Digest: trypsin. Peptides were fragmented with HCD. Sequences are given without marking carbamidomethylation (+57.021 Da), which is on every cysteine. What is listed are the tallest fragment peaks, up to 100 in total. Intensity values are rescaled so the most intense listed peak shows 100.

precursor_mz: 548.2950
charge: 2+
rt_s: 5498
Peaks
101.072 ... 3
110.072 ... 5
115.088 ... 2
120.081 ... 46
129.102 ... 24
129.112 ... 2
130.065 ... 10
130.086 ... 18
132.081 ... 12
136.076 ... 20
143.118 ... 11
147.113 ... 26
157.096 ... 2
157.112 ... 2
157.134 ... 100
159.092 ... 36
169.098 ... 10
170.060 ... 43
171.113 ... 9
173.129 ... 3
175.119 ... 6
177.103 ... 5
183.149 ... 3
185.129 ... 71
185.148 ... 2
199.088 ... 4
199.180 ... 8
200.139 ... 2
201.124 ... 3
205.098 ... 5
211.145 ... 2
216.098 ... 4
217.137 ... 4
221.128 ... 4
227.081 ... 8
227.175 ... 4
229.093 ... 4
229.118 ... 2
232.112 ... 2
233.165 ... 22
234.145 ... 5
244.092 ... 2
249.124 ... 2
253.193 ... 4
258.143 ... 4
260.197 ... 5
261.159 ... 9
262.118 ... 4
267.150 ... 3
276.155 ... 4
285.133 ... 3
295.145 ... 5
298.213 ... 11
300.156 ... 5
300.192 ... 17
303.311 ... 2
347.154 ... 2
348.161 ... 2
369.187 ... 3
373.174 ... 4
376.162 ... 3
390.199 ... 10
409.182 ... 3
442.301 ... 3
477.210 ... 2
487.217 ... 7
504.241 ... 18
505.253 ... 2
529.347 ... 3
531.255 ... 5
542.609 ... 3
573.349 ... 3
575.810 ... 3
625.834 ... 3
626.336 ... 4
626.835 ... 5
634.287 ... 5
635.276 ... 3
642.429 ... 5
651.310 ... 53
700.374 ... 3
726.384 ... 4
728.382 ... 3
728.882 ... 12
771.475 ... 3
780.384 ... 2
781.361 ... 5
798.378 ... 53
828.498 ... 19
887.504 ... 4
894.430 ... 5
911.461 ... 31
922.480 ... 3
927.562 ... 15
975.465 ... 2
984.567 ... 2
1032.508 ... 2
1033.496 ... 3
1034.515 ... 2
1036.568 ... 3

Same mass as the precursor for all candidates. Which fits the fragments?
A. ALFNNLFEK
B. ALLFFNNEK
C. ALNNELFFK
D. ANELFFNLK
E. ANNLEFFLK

ALLFFNNEK, listed as B. In terms of matched b and y ions, the counts are 4 for A, 9 for B, 3 for C, 3 for D and 2 for E.

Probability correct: 99%
Labelled peaks: 120.08 = imm F, 129.10 = y1-H2O, 130.09 = y1-NH3, 147.11 = y1, 157.13 = a2, 185.13 = b2, 199.18 = internal LL-CO, 216.10 = internal NE-CO, 227.18 = internal LL, 229.09 = internal NN, 233.17 = internal LF-CO, 244.09 = internal NE, 258.14 = y2-H2O, 261.16 = internal LF, 262.12 = internal FN, 267.15 = internal FF-CO, 276.16 = y2, 295.15 = internal FF, 298.21 = b3, 373.17 = y3-NH3, 376.16 = internal FNN, 390.20 = y3, 487.22 = y4-NH3, 504.24 = y4, 634.29 = y5-NH3, 651.31 = y5, 798.38 = y6, 894.43 = y7-NH3, 911.46 = y7